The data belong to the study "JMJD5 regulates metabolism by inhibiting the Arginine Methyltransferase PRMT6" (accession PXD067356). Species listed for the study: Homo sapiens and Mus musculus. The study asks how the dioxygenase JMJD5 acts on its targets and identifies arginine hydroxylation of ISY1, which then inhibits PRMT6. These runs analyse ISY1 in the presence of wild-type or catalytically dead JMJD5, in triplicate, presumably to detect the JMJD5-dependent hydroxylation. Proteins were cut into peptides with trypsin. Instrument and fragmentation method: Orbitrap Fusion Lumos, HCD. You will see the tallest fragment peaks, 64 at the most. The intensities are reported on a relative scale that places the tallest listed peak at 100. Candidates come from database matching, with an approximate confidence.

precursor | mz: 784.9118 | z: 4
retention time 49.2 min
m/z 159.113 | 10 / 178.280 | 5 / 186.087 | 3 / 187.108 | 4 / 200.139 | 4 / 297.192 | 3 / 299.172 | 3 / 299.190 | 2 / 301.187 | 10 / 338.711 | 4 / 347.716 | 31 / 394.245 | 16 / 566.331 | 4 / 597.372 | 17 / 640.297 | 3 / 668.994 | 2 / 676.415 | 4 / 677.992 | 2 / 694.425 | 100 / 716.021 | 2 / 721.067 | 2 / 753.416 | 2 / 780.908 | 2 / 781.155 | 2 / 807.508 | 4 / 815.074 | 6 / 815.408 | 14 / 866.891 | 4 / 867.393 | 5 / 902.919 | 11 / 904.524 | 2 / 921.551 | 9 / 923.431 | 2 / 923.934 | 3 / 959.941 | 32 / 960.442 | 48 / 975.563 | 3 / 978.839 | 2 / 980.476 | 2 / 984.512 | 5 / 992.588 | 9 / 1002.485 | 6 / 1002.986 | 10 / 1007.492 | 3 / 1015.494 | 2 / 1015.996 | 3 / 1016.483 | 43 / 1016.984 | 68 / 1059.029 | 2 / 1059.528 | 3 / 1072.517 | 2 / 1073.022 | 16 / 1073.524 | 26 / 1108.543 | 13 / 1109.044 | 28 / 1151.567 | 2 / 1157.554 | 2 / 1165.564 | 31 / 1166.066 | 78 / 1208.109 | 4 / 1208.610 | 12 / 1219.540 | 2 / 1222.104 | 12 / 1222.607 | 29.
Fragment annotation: 301.187 (y(3) +PGK), 597.372 (y(6) +PAK), 299.190 (y(6)++), 694.425 (y(7) +P), 347.716 (y(7)++), 807.508 (y(8) +L), 921.551 (y(9) +N), 992.588 (y(10) +A), 187.108 (b(2) +SV), 902.919 (b(16)++), 959.941 (b(17)++ +N), 640.297 (b(17)+++), 1016.483 (b(18)++ +L), 677.992 (b(18)+++), 1073.022 (b(19)++ +L), 1108.543 (b(20)++ +A), 1165.564 (b(21)++ +N), 1222.104 (b(22)++ +L), 815.074 (b(22)+++), 904.524 (y(9)-NH3), 975.563 (y(10)-NH3), 159.113 (a(2)), 186.087 (int. AN), 200.139 (int. AK), 297.192 (int. PAK), 299.172 (int. LAN), 394.245 (int. PPAK), 815.408 (b(22)+++ M+1), 960.442 (b(17)++ M+1), 1016.984 (b(18)++ M+1), 1073.524 (b(19)++ M+1), 1109.044 (b(20)++ M+1), 1166.066 (b(21)++ M+1), 1222.607 (b(22)++ M+1)
Interpretation: SVMSGDQLREDRMALDNLLANLPPAKPGK (confidence 90%)
Modifications: none; Calculated monoisotopic mass: 3135.6169 Da; Precursor mass error: +0.4 ppm; Bond coverage: 10 of 28; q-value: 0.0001; Species: Homo sapiens; Precursor neutral mass: 3135.618 Da